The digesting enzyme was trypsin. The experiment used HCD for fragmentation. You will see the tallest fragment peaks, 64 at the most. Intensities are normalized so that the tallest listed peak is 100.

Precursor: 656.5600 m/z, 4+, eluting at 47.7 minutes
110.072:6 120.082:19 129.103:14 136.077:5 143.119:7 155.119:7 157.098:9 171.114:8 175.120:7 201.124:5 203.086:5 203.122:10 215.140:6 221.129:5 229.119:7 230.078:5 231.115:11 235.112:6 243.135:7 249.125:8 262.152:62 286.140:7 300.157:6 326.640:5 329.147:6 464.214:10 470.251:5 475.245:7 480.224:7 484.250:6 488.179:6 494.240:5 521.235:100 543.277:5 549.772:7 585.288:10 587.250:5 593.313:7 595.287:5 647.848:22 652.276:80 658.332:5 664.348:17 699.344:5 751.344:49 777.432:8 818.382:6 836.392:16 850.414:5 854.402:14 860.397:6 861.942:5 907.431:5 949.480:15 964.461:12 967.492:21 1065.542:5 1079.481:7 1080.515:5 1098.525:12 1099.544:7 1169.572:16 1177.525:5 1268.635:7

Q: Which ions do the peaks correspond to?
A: 175.120 = y1, 262.152 = y2, 464.214 = y4, 521.235 = y5, 652.276 = y6, 326.640 = y6(2+), 751.344 = y7, 850.414 = y8, 907.431 = y9, 964.461 = y10, 1079.481 = y11, 494.240 = b5, 595.287 = b6, 854.402 = b9, 967.492 = b10, 484.250 = b10(2+), 1098.525 = b11, 549.772 = b11(2+), 1169.572 = b12, 585.288 = b12(2+), 1268.635 = b13, 699.344 = b14(2+), 1080.515 = b22(2+), 836.392 = b9-H2O, 949.480 = b10-H2O, 475.245 = b10-H2O(2+), 129.103 = int(GV-CO), 143.119 = int(AV-CO), 157.098 = int(GV), 171.114 = int(AV), 201.124 = int(EV-CO), 203.086 = int(MA), 203.122 = int(VM-CO), 215.140 = int(TI), 229.119 = int(EV), 230.078 = int(DGG), 231.115 = int(VM), 286.140 = int(GEV), 300.157 = int(AVE), 329.147 = int(DGGV), 110.072 = Imm-H, 120.082 = Imm-F

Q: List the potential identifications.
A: AGEVHTGTTIMAVEFDGGVVMGSDSR
Confidence in the match: 90%